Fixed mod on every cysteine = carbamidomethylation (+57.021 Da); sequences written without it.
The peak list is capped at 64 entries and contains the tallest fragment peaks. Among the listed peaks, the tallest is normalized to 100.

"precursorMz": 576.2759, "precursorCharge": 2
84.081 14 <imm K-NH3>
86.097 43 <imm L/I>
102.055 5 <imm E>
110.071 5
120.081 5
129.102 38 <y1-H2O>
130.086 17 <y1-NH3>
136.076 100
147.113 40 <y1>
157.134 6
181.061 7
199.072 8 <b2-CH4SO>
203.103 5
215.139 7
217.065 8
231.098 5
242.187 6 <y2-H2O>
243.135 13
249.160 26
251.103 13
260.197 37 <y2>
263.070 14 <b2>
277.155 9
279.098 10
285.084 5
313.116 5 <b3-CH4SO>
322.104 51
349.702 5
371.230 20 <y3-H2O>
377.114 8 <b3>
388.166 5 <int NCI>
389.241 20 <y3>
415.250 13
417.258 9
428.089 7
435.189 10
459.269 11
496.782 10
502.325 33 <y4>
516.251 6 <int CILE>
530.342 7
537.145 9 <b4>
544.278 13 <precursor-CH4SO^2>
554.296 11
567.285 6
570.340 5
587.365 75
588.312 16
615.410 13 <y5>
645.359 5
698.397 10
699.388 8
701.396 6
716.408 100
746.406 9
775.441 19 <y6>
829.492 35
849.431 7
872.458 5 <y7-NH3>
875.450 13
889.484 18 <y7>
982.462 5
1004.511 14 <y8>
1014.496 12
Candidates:
1. M[+15.9949]DNCILEIK (prob. 0.99)
Mods: oxidation on M1; Calculated monoisotopic mass: 1150.5362 Da; Error: +0.9 ppm; Cleavages seen: 8 of 8; Precursor neutral mass: 1150.537 Da; Residues whose order the peaks leave open: none

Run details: Source organism: Borreliella burgdorferi. The sample: run type: fraction series; strain: B31-5A4; extract: total proteome, high pH reversed-phase fractionation; fraction: fraction 11.